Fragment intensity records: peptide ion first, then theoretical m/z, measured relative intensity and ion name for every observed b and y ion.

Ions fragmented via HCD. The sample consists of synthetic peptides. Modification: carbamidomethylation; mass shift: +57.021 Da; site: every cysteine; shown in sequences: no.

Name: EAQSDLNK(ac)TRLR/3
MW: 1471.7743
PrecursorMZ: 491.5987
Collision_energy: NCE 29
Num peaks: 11
175.1190 4 y1
201.0870 2 b2
273.1795 1 y4^2+
288.2030 1 y2
358.2323 4 y5^2+
415.2538 19 y6^2+
471.7958 41 y7^2+
529.3093 33 y8^2+
572.8253 100 y9^2+
636.8546 29 y10^2+
672.3731 6 y11^2+

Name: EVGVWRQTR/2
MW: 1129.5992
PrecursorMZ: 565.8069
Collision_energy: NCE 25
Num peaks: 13
175.1190 17 y1
229.1183 7 b2
276.1666 2 y2
286.1397 5 b3
373.7065 3 y5^2+
385.2082 4 b4
404.2252 6 y3
451.7514 8 y7^2+
501.2856 100 y8^2+
727.3886 2 b6
746.4056 2 y5
855.4471 2 b7
956.4948 9 b8

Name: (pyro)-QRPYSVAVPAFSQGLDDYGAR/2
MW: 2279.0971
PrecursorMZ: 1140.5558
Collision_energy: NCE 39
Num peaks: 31
175.1190 25 y1
246.1561 3 y2
268.1404 41 b2
303.1775 6 y3
365.1932 1 b3
466.2408 100 y4
528.2565 2 b4
581.2678 38 y5
615.2885 4 b5
696.2947 3 y6
714.3569 4 b6
785.3940 16 b7
809.3788 1 y7
866.4003 6 y8
884.4625 17 b8
994.4589 2 y9
1052.5524 4 b10
1081.4908 5 y10
1199.6207 2 b11
1228.5593 4 y11
1286.6528 2 b12
1299.5964 2 y12
1396.6492 27 y13
1414.7114 1 b13
1471.7328 1 b14
1495.7175 4 y14
1566.7546 6 y15
1665.8231 2 y16
1699.8439 7 b16
1752.8551 1 y17
1814.8708 8 b17

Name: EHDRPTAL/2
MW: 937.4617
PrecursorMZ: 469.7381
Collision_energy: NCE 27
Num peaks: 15
132.1019 27 y1
203.1390 21 y2
267.1088 31 b2
304.1867 2 y3
368.6723 13 b6^2+
382.1357 4 b3
401.2395 15 y4
404.1908 30 b7^2+
405.2169 72 y7^2+
538.2368 9 b4
557.3406 24 y5
672.3675 100 y6
736.3373 7 b6
807.3744 17 b7
809.4265 2 y7

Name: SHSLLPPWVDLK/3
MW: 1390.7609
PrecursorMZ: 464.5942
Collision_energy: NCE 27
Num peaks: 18
147.1128 6 y1
225.0982 12 b2
260.1969 33 y2
269.6528 2 b5^2+
312.1302 9 b3
318.1792 17 b6^2+
366.7056 3 b7^2+
375.2238 9 y3
379.2158 9 y6^2+
425.2143 39 b4
427.7422 50 y7^2+
474.2922 19 y4
538.2984 100 b5
635.3511 10 b6
660.3715 27 y5
757.4243 86 y6
854.4771 13 y7
918.4832 1 b8

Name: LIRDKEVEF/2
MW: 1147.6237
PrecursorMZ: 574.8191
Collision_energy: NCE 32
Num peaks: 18
166.0863 42 y1
227.1754 7 b2
295.1288 11 y2
313.7029 3 b5^2+
378.2242 25 b6^2+
383.2765 8 b3
394.1973 3 y3
427.7584 48 b7^2+
492.2797 65 b8^2+
498.3035 14 b4
518.2771 3 y8^2+
626.3984 31 b5
755.4410 100 b6
766.3618 1 y6
854.5094 66 b7
922.4629 8 y7
983.5520 25 b8
1035.5470 2 y8

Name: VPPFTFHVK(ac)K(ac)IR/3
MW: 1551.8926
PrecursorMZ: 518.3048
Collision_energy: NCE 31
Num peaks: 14
175.1190 3 y1
197.1284 8 b2
364.2449 3 y5^2+
432.7743 6 y6^2+
458.3085 3 y3
506.3085 4 y7^2+
556.8324 13 y8^2+
628.4141 11 y4
630.3666 14 y9^2+
678.8929 100 y10^2+
864.5414 12 y6
1011.6098 6 y7
1112.6575 7 y8
1259.7260 1 y9

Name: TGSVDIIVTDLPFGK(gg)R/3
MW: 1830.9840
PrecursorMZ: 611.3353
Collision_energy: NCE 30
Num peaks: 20
159.0764 10 b2
175.1190 4 y1
246.1084 5 b3
359.7034 47 y5^2+
416.2454 2 y6^2+
460.2038 4 b5
474.2783 12 y3
524.2827 4 y8^2+
573.2878 11 b6
621.3467 15 y4
686.3719 14 b7
718.3995 100 y5
744.4145 3 y12^2+
785.4404 8 b8
831.4835 10 y6
946.5105 11 y7
1001.5150 8 b10
1047.5582 15 y8
1146.6266 10 y9
1259.7107 4 y10

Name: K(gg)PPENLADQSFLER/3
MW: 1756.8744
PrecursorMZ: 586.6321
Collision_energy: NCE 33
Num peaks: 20
175.1190 16 y1
304.1616 11 y2
326.1767 2 y5^2+
340.1979 11 b2
340.6718 8 b5^2+
390.2060 3 y6^2+
397.2138 13 b6^2+
417.2456 23 y3
432.7323 2 b7^2+
564.3140 38 y4
566.2933 17 b4
651.3461 71 y5
680.3362 100 b5
709.8492 2 y12^2+
779.4046 42 y6
793.4203 38 b6
864.4574 13 b7
894.4316 83 y7
965.4687 35 y8
979.4843 7 b8

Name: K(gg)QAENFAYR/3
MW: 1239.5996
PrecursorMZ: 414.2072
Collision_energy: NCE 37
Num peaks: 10
175.1190 92 y1
338.1823 100 y2
371.2037 20 b2
409.2194 100 y3
442.2408 25 b3
556.2878 35 y4
571.2834 9 b4
670.3307 23 y5
685.3264 9 b5
799.3734 4 y6

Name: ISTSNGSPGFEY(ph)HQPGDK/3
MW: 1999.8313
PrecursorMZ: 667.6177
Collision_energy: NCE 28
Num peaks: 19
147.1128 5 y1
201.1234 17 b2
416.2140 29 y4
462.6842 2 y7^2+
544.2725 2 y5
600.7397 1 y9^2+
629.2504 4 y10^2+
677.7768 100 y11^2+
681.3315 2 y6
721.2928 15 y12^2+
749.8036 34 y13^2+
806.8250 30 y14^2+
850.3411 43 y15^2+
900.8649 43 y16^2+
924.3611 6 y7
944.3809 53 y17^2+
1053.4037 5 y8
1257.4937 7 y10
1354.5464 27 y11

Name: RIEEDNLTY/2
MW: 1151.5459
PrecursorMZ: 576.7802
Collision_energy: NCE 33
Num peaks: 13
182.0812 36 y1
270.1924 4 b2
283.1288 29 y2
379.1774 2 b6^2+
399.2350 8 b3
435.7194 2 b7^2+
486.2433 9 b8^2+
528.2776 8 b4
625.2828 2 y5
643.3046 31 b5
757.3475 100 b6
870.4316 48 b7
971.4792 15 b8

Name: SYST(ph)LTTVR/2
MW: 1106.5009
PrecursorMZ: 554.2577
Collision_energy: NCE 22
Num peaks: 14
175.1190 13 y1
251.1026 54 b2
274.1874 5 y2
338.1347 15 b3
375.2350 28 y3
429.2101 15 y7^2+
476.2827 82 y4
510.7417 11 y8^2+
519.1487 5 b4
589.3668 23 y5
632.2327 5 b5
733.2804 7 b6
770.3808 12 y6
857.4128 100 y7

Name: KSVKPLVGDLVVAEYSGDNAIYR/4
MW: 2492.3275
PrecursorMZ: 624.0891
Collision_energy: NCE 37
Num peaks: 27
175.1190 33 y1
216.1343 4 b2
315.2027 11 b3
338.1823 45 y2
443.2976 16 b4
448.2170 2 y8^2+
451.2664 38 y3
462.7793 25 b9^2+
519.3213 60 b10^2+
522.3035 33 y4
568.8555 60 b11^2+
618.3897 22 b12^2+
636.3464 69 y5
653.4344 9 b6
653.9083 9 b13^2+
718.4296 7 b14^2+
751.3734 29 y6
752.5029 13 b7
808.3948 96 y7
895.4268 100 y8
924.5513 15 b9
1037.6354 24 b10
1058.4901 33 y9
1136.7037 22 b11
1187.5327 9 y10
1235.7722 4 b12
1258.5698 5 y11